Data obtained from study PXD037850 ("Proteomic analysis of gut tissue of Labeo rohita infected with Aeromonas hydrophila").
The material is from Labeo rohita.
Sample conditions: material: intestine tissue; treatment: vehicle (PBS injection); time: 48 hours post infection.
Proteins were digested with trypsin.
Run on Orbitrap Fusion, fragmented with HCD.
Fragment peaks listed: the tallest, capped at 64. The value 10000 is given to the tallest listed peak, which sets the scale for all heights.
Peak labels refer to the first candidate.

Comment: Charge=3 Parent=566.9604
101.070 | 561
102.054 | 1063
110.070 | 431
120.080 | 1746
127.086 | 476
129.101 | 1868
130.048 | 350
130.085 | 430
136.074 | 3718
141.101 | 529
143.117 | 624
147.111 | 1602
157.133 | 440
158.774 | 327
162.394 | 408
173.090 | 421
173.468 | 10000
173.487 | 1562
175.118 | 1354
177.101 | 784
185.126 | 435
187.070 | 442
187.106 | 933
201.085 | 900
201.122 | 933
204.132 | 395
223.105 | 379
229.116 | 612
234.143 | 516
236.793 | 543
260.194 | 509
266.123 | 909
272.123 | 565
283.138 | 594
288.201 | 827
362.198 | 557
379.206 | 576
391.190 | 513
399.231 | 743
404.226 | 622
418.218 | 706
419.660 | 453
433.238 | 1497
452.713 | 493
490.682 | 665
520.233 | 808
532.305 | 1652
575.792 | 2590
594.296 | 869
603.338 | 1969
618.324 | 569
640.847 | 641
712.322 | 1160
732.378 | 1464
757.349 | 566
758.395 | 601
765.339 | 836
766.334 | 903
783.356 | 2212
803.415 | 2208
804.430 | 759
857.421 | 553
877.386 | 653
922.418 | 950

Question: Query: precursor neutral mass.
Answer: A neutral mass of 1697.859 Da follows from (m/z − 1.00728) × 3.

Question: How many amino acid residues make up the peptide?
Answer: Its length is 17 residues.

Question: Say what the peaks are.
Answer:
y1+ +K: 147.111
y2+ +S: 234.143
y3+ +Q: 362.198
y4+ +A: 433.238
y5+ +V: 532.305
y6+ +A: 603.338
y7+ +E: 732.378
y8+ +A: 803.415
b3+ +QGP: 283.138
b7+: 712.322
b8+ +A: 783.356
y1-H2O+: 129.101
y1-NH3+: 130.085
y3-NH3++: 173.090
b8-H2O+: 765.339
b8-NH3+: 766.334
a1+: 101.070
AEA internal: 272.123
immonium E: 102.054

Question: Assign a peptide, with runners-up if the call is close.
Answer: QGPQATEAIAEAVAQSK (0.99)
Probable second peptide in the scan: IRELEGHISDLQEDLESER, 4+, precursor 567.78. Ions: y1+ 175.118, y3+ 391.190, b3+ 399.231, y4+ 520.233, y7+ 877.386